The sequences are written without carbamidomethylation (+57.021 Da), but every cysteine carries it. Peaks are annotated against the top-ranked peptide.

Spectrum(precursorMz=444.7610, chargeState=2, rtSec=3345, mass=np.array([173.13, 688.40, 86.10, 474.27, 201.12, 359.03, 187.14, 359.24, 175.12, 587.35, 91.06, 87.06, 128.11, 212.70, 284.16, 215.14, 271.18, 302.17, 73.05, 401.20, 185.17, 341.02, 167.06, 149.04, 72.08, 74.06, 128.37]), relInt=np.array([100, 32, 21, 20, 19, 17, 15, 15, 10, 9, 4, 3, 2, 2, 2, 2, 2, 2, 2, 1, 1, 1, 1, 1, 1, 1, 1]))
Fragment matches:
* 175.12 = y1 +R
* 359.24 = y3 +AI
* 474.27 = y4 +D
* 587.35 = y5 +I
* 688.40 = y6 +T
* 201.12 = b2 +SI
* 302.17 = b3 +T
* 271.18 = y2-NH3
* 284.16 = b3-H2O
* 173.13 = a2
* 187.14 = internal-IT-CO
* 215.14 = internal-IT
* 401.20 = internal-TIDA
* 74.06 = imm T
* 86.10 = imm L/I
Best candidate: SITIDAIR, 98%
Modified residues: none
Elemental formula: C38H69N11O13
Monoisotopic mass: 887.5076 Da
Precursor mass error: -0.2 ppm
Backbone bonds with an ion: 5 of 7
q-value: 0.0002
Precursor neutral mass: 887.507 Da
Order not fixed by the main ion series: S1-I2, A6-I7

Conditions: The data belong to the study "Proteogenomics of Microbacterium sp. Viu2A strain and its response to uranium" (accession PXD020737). Sampled organism(s): Microbacterium sp. Sample details: strain: Viu2A. Cleaved with trypsin. Instrument used: Q Exactive HF.